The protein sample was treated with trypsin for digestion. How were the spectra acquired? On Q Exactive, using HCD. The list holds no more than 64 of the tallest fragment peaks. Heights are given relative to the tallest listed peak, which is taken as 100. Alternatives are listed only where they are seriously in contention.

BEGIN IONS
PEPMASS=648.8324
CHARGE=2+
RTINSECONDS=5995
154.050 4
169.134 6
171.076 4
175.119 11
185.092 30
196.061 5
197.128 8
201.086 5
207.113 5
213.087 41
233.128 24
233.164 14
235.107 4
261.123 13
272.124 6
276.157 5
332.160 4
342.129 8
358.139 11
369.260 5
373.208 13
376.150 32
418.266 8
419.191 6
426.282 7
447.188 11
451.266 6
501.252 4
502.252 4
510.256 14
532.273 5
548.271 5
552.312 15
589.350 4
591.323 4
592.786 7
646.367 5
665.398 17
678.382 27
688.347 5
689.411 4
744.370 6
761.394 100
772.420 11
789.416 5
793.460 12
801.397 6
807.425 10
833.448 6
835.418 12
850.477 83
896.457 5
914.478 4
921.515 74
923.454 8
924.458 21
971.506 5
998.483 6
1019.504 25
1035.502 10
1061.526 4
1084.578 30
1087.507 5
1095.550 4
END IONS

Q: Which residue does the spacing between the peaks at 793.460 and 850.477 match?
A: The peaks are 57.017 apart, matching glycine (G) with residue mass 57.021.

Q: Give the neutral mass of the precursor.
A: With 1.00728 as the proton mass, (m/z − 1.00728) × 2 = 1295.650 Da.

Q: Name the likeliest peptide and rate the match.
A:
#1 DPYAGQLTYIR (firm)

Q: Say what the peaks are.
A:
ion	m/z
y1	175.12
a2	185.09
int(YA-CO)	207.11
b2	213.09
int(PY-CO)	233.13
int(YA)	235.11
int(PY)	261.12
int(PYA)	332.16
b3-H2O	358.14
b3	376.15
a4	419.19
b4	447.19
y3	451.27
y4	552.31
y10++	591.32
y5	665.40
y6	793.46
y7-NH3	833.45
y7	850.48
y8	921.52
y9	1084.58

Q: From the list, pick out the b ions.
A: b2, b3 and b4.

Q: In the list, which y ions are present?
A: y1, y3, y4, y5, y6, y7, y8, y9 and y10.

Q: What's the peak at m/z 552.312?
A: That peak, m/z 552.312, is y4: the last 4 residues (TYIR), charge 1+.